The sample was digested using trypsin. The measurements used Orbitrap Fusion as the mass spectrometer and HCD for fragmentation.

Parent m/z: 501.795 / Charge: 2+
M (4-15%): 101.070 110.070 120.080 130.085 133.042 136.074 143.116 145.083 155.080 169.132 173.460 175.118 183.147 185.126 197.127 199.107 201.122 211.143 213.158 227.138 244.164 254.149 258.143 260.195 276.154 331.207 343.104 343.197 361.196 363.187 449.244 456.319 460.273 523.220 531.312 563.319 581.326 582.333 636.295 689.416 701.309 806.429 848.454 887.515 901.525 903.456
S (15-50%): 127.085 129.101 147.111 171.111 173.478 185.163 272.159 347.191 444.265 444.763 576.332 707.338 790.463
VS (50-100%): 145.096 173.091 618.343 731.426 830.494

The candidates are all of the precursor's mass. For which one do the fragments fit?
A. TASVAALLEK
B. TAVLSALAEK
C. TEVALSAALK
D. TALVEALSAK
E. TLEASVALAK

B fits best. b and y ions matched in the spectrum: 5 for A, 11 for B, 3 for C, 5 for D and 2 for E.

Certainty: very high, 99%
Assignments: [(129.101, "y1-18"), (130.085, "y1-17"), (143.116, "internal AV-28"), (145.096, "a2"), (147.111, "y1"), (155.080, "b2-18"), (171.111, "internal AV"), (173.091, "b2"), (185.126, "internal AL"), (185.163, "internal VL-28"), (201.122, "internal LS"), (213.158, "internal VL"), (244.164, "a3"), (254.149, "b3-18"), (258.143, "y2-18"), (272.159, "b3"), (276.154, "y2"), (343.197, "internal SALA"), (347.191, "y3"), (460.273, "y4"), (531.312, "y5"), (618.343, "y6"), (731.426, "y7"), (830.494, "y8"), (901.525, "y9")]
Probably mixed in: IPTISTQLK (2+, m/z 500.81): b2 211.143, y2 260.195, y5 576.332, y6 689.416, y7 790.463, y8 887.515